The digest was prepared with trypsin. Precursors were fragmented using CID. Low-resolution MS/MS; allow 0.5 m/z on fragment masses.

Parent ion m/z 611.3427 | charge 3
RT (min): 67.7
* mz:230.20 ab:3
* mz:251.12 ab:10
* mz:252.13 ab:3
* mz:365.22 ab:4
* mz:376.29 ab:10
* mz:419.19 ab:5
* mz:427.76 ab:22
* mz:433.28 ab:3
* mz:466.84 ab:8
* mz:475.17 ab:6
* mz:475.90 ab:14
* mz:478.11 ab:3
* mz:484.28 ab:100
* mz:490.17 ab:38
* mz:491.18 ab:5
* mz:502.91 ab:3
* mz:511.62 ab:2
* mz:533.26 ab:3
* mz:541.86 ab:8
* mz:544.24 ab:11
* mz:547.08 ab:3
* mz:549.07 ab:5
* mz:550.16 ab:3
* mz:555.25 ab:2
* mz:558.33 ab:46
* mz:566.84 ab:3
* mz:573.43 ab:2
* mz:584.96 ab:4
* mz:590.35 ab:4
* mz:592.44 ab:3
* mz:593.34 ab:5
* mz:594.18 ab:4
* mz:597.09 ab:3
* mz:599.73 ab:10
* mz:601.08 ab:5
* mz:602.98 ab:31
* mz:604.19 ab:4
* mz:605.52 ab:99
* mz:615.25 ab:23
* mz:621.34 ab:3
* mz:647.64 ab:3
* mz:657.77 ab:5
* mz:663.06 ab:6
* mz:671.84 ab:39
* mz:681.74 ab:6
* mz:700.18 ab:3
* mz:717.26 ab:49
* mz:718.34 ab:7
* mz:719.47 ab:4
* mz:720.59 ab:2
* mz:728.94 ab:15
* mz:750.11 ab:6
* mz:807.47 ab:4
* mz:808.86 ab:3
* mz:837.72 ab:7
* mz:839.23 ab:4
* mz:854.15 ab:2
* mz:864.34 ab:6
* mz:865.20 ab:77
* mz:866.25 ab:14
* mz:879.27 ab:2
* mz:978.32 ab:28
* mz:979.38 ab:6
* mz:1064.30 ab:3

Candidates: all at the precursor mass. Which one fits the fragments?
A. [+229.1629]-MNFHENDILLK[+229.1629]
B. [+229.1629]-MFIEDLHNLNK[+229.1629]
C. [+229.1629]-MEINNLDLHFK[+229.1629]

Result: B, [+229.1629]-MFIEDLHNLNK[+229.1629]. The matched b and y ions number 5 for A, 17 for B and 8 for C.

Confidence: 0.99
Labelled peaks:
  484.28 y6++
  605.52 precursor-H2O+++
  865.20 b5
  717.26 y4
  558.33 b7++
  671.84 b9++
  490.17 y2
  978.32 b6
  615.25 b8++
  427.76 y5++
  728.94 b10++
  475.90 y6-NH3++
  866.25 b5 isotope
  376.29 y1
  541.86 y7++
  718.34 y4 isotope
  979.38 b6 isotope
  491.18 y2 isotope
  621.34 b3